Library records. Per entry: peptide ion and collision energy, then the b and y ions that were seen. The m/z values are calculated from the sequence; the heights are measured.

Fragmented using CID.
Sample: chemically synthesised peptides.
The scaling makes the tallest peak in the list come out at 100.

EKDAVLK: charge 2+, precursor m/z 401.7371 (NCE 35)
[147.11, 76] (y1)
[215.65, 1] (y4(2+))
[222.61, 3] (b4(2+))
[258.14, 16] (b2)
[260.20, 56] (y2)
[272.14, 3] (b5(2+))
[328.68, 7] (b6(2+))
[337.22, 5] (y6(2+))
[359.27, 5] (y3)
[373.17, 97] (b3)
[430.30, 77] (y4)
[444.21, 5] (b4)
[543.28, 26] (b5)
[545.33, 4] (y5)
[656.36, 100] (b6)
[673.42, 2] (y6)

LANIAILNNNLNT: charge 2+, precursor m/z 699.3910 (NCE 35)
[234.11, 2] (y2)
[299.17, 3] (b3)
[412.26, 7] (b4)
[461.24, 2] (y4)
[483.29, 17] (b5)
[575.28, 8] (y5)
[596.38, 74] (b6)
[689.32, 29] (y6)
[709.46, 20] (b7)
[802.41, 100] (y7)
[823.50, 8] (b8)
[915.49, 16] (y8)
[937.55, 3] (b9)
[986.53, 8] (y9)
[1051.59, 3] (b10)
[1099.61, 2] (y10)
[1164.67, 16] (b11)

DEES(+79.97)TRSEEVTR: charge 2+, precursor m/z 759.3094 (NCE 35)
[276.17, 3] (y2)
[375.24, 13] (y3)
[438.73, 5] (y7(2+))
[443.15, 2] (b7(2+))
[489.25, 54] (y8(2+))
[504.28, 13] (y4)
[572.75, 9] (y9(2+))
[633.32, 4] (y5)
[637.27, 5] (y10(2+))
[701.80, 100] (y11(2+))
[720.35, 14] (y6)
[798.27, 5] (b6)
[885.30, 1] (b7)
[977.50, 3] (y8)
[1014.34, 3] (b8)
[1143.38, 4] (b9)
[1144.50, 3] (y9)
[1242.45, 3] (b10)

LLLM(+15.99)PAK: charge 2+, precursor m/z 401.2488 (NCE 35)
[227.18, 33] (b2)
[288.16, 2] (y5(2+))
[315.20, 6] (y3)
[340.26, 2] (b3)
[344.71, 1] (y6(2+))
[462.24, 7] (y4)
[487.29, 4] (b4)
[575.32, 100] (y5)
[655.38, 3] (b6)
[688.41, 7] (y6)

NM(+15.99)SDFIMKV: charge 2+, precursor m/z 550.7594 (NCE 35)
[246.18, 81] (y2)
[262.09, 14] (b2)
[349.12, 3] (b3)
[377.22, 83] (y3)
[464.14, 17] (b4)
[490.31, 11] (y4)
[492.22, 44] (b8(2+))
[493.74, 19] (y8(2+))
[611.21, 3] (b5)
[637.37, 6] (y5)
[724.30, 11] (b6)
[752.40, 6] (y6)
[839.43, 39] (y7)
[855.34, 100] (b7)
[983.43, 8] (b8)
[986.47, 3] (y8)

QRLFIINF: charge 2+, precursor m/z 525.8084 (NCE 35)
[166.09, 7] (y1)
[280.13, 60] (y2)
[285.17, 5] (b2)
[329.71, 2] (b5(2+))
[386.25, 5] (b6(2+))
[393.21, 34] (y3)
[398.25, 3] (b3)
[443.27, 93] (b7(2+))
[461.78, 7] (y7(2+))
[506.30, 16] (y4)
[545.32, 12] (b4)
[653.37, 3] (y5)
[658.40, 57] (b5)
[766.45, 7] (y6)
[771.49, 100] (b6)
[885.53, 22] (b7)
[922.55, 2] (y7)

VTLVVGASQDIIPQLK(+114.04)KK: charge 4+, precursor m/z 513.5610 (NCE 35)
[173.12, 11] (y3(3+))
[201.12, 13] (b2)
[314.21, 7] (b3)
[399.58, 7] (y9(3+))
[413.28, 30] (b4)
[442.27, 31] (y10(3+))
[471.28, 54] (y11(3+))
[484.82, 39] (y7(2+))
[494.96, 20] (y12(3+))
[541.36, 100] (y8(2+))
[546.99, 39] (y14(3+))
[569.37, 8] (b6)
[580.01, 12] (y15(3+))
[598.87, 93] (y9(2+))
[617.71, 50] (y16(3+))
[630.43, 1] (y4)
[635.71, 1] (b17(3+))
[640.40, 19] (b7)
[651.39, 4] (y17(3+))
[662.90, 34] (y10(2+))
[706.42, 9] (y11(2+))
[727.43, 5] (b8)
[741.94, 2] (y12(2+))
[770.45, 11] (y13(2+))
[819.98, 12] (y14(2+))
[855.54, 3] (y6)
[970.52, 4] (b10)
[1083.60, 1] (b11)